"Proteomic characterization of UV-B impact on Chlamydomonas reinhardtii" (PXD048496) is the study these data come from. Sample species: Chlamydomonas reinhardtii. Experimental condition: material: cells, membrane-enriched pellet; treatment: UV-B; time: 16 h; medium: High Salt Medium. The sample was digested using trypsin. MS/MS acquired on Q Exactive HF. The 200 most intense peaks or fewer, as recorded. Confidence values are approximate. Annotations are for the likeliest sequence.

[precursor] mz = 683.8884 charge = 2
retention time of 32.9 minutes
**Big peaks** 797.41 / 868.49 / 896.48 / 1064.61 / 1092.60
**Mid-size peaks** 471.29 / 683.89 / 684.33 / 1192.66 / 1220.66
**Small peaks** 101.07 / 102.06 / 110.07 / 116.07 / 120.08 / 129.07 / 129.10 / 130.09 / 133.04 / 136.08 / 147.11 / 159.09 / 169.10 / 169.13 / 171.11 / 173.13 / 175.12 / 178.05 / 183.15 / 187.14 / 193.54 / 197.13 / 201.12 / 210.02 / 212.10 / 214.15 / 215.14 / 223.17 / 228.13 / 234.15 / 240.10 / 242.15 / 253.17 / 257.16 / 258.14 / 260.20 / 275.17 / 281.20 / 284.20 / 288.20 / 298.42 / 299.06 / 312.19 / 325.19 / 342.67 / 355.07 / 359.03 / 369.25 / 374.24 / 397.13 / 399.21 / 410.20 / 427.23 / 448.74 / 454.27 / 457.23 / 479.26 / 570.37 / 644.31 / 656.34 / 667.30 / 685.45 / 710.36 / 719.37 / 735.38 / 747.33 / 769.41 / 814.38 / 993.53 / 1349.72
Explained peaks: 147.11 y1 | 275.17 y2 | 374.24 y3 | 471.29 y4 | 570.37 y5 | 427.23 b3 | 342.67 b5(2+) | 797.41 b6 | 399.21 b6(2+) | 896.48 b7 | 448.74 b7(2+) | 993.53 b8 | 1092.60 b9 | 1220.66 b10 | 129.10 y1-H2O | 130.09 y1-NH3 | 257.16 y2-H2O | 258.14 y2-NH3 | 454.27 y4-NH3 | 410.20 b3-NH3 | 667.30 b5-NH3 | 769.41 a6 | 868.49 a7 | 1064.61 a9 | 1192.66 a10 | 683.89 precursor(2+) | 169.13 internal VP-CO | 197.13 internal VP | 228.13 internal VQ | 325.19 internal PVQ | 101.07 Q immonium | 102.06 E immonium
Peptide call: [Formyl]-RLEQELVPVQK, toss-up, 50%
Neutral mass: 1365.762 Da